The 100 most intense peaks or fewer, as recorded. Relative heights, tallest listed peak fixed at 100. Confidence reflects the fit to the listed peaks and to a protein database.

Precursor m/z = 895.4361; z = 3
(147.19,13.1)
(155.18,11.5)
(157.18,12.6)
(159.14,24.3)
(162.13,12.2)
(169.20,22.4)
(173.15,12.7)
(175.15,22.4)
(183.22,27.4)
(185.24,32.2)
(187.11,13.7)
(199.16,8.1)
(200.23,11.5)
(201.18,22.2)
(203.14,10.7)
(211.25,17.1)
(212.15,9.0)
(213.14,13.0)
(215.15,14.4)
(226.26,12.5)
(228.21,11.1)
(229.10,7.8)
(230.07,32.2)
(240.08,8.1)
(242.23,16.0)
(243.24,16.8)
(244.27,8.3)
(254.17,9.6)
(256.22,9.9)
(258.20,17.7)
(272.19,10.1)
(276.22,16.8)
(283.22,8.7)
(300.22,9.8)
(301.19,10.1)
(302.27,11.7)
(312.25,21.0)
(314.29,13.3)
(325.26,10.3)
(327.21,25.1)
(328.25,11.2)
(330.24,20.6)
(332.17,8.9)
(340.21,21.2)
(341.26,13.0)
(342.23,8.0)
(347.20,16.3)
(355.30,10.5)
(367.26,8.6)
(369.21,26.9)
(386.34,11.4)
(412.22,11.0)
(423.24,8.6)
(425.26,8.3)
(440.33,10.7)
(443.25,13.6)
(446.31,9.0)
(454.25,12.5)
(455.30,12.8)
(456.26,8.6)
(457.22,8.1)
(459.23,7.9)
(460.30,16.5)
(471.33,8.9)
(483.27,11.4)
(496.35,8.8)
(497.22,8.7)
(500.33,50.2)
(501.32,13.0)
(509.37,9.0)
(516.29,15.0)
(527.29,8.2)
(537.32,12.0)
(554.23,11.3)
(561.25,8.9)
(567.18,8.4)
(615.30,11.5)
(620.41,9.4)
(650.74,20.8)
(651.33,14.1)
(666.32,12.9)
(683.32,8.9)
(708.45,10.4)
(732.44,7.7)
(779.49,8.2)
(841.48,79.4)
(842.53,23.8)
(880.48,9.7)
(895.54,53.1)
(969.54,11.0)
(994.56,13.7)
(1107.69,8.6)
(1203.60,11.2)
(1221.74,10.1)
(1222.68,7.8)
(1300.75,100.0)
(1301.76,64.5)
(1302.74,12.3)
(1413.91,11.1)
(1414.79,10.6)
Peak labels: y1 +R = 175.15; y3 +PN = 386.34; y4 +N = 500.33; y5 +D = 615.30; y7 +PE = 841.48; y8 +K = 969.54; y10 +SF = 1203.60; y11 +P = 1300.75; y12 +I = 1413.91; b2 +TT = 203.14; y1-18 = 157.18; y2-17 = 272.19; y3-17 = 369.21; y4-17 = 483.27; b2-18 = 185.24; b14-18(2+) = 732.44; imm W = 159.14; y4 isotope = 501.32; y7 isotope = 842.53; y11 isotope = 1301.76; y12 isotope = 1414.79
Call: TTGPVDNAWSLEIPSFKPEDNPNR
Assignment confidence: fairly high, 90%
Error: -0.5 ppm; Cleavages seen: 10 of 23; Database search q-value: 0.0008; From protein: KRR1 small subunit processome component (102654312, A0A7M7GPY2); Protein's organism: Apis mellifera; Observed mass: 2683.286 Da

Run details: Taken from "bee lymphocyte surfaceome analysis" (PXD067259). Species of origin: Apis mellifera. Digest: trypsin. Spectra from Orbitrap Exploris 240, fragmentation method HCD. MS2 resolution: low (0.5 m/z tolerance).